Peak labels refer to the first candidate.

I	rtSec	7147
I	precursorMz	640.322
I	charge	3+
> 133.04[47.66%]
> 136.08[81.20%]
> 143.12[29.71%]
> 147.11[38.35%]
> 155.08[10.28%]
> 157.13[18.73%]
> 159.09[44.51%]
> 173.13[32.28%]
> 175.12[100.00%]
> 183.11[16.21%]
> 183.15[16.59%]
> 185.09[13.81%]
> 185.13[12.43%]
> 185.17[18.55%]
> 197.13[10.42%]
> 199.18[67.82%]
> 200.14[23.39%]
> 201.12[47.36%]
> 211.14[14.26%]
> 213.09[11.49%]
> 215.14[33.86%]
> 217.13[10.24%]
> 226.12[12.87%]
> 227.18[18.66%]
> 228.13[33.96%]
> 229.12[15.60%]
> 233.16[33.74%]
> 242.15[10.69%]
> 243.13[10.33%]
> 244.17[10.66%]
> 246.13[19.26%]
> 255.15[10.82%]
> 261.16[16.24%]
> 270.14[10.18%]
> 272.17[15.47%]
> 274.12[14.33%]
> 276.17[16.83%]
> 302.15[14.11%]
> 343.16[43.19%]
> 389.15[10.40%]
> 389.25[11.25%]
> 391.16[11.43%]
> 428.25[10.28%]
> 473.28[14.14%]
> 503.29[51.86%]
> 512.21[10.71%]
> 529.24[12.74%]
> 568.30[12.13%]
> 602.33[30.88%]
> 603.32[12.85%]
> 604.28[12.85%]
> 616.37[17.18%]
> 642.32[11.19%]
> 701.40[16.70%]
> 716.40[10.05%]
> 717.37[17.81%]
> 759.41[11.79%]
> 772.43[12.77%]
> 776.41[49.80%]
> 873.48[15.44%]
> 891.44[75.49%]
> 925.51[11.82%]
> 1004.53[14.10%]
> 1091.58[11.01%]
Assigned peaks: {"y1": 175.12, "y2": 276.17, "y3": 389.25, "y4": 503.29, "y5": 616.37, "y6": 776.41, "y7": 891.44, "y8": 1004.53, "b4": 529.24, "b5": 642.32, "b4-NH3": 512.21, "a2": 272.17, "LND internal": 343.16, "C[Carbamidomethyl]LD internal": 389.15, "Imm-C(cam)": 133.04, "Imm-W": 159.09}
Peptide call: WLNDLLC[Carbamidomethyl]LDC[Carbamidomethyl]LNITR, probability 99%
PTMs: carbamidomethylation on C7 and carbamidomethylation on C10; Theoretical neutral mass: 1917.9441 Da; Backbone bonds with an ion: 10 of 14; Organism: Homo sapiens; Precursor neutral mass: 1917.944 Da; Residues whose order the peaks leave open: W1-D4, L6-C7

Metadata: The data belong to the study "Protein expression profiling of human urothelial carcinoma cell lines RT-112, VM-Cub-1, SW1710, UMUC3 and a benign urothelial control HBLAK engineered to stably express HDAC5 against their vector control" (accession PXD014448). Source species: Homo sapiens. The digest was prepared with trypsin. MS/MS on Q Exactive, fragmentation by HCD.